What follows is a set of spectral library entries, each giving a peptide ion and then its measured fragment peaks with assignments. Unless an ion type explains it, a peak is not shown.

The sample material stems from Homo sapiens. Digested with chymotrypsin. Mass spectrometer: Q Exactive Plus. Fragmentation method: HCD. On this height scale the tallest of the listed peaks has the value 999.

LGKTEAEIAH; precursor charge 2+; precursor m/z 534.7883
(156.077, 999) = y1
(110.072, 614) = imm H
(770.367, 412) = y7
(186.124, 411) = internal GK
(227.114, 307) = y2
(478.245, 229) = y9^2
(449.735, 178) = y8^2
(669.321, 158) = y6
(469.240, 135) = y4
(540.276, 119) = y5
(102.055, 112) = imm E
(400.255, 101) = b4
(729.377, 78) = b7
(913.499, 71) = b9
(299.206, 69) = b3
(752.355, 65) = y7-H2O
(340.197, 62) = y3
(842.465, 58) = b8
(955.477, 57) = y9
(441.220, 50) = y8-NH3^2
Posterior probability: 99%

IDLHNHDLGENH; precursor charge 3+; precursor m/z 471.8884
(110.071, 999) = imm H
(156.076, 684) = y1
(650.786, 295) = y11^2
(229.118, 283) = b2
(201.123, 281) = a2
(536.730, 242) = y9^2
(456.182, 214) = y4
(252.109, 181) = y2-H2O
(270.119, 164) = y2
(569.264, 163) = y5
(423.197, 141) = b7^2
(102.055, 128) = imm E
(642.271, 124) = y11-NH3^2
(366.175, 117) = internal DLH
(342.201, 105) = b3
(593.271, 104) = y10^2
(935.399, 104) = y8
(684.288, 100) = y6
(528.214, 97) = y9-NH3^2
(821.348, 90) = y7
(253.092, 84) = y2-NH3
(641.777, 78) = y11-H2O^2
(480.217, 77) = internal DLHN
(918.375, 67) = y8-NH3
(468.200, 67) = y8^2
(552.237, 59) = y5-NH3
Posterior probability: 99%

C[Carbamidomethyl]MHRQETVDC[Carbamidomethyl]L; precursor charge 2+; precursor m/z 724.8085
(579.243, 999) = b9^2
(1157.489, 706) = b9
(292.132, 604) = y2
(472.194, 536) = b7^2
(133.043, 355) = a1
(463.188, 324) = b7-H2O^2
(1042.452, 302) = b8
(842.336, 285) = b6
(110.071, 283) = imm H
(659.260, 242) = b10^2
(1014.453, 218) = a8
(943.387, 204) = b7
(570.727, 190) = b9-NH3^2
(407.155, 176) = y3
(421.670, 167) = b6^2
(274.121, 151) = y2-H2O
(512.724, 146) = b8-H2O^2
(570.240, 145) = b9-H2O^2
(429.137, 138) = b3
(264.083, 136) = a2
(585.234, 136) = b4
(716.294, 122) = precursor-NH3^2
(1020.484, 113) = y8
(925.376, 112) = b7-H2O
Posterior probability: 99%

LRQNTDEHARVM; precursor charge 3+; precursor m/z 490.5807
(728.368, 999) = b6
(476.266, 842) = y4
(110.072, 665) = imm H
(307.166, 598) = y5^2
(613.326, 499) = y5
(857.407, 468) = b7
(362.682, 445) = y6-H2O^2
(484.577, 287) = precursor-H2O^3
(371.687, 276) = y6^2
(102.055, 208) = imm E
(742.365, 177) = y6
(405.229, 170) = y3
(512.294, 161) = b4
(150.058, 157) = y1
(611.312, 140) = b10^2
(253.166, 139) = b2-NH3
(602.798, 120) = b10-NH3^2
(101.071, 114) = imm Q
(104.053, 107) = imm M
(249.098, 103) = internal EH-H2O
(497.738, 101) = b8^2
(829.418, 100) = a7
(267.109, 78) = internal EH
(670.309, 68) = y11-NH3^2
(724.352, 67) = y6-H2O
(270.192, 62) = b2
(364.687, 60) = b6^2
(298.169, 56) = b5-H2O^2
(217.082, 56) = internal TD
Posterior probability: 99%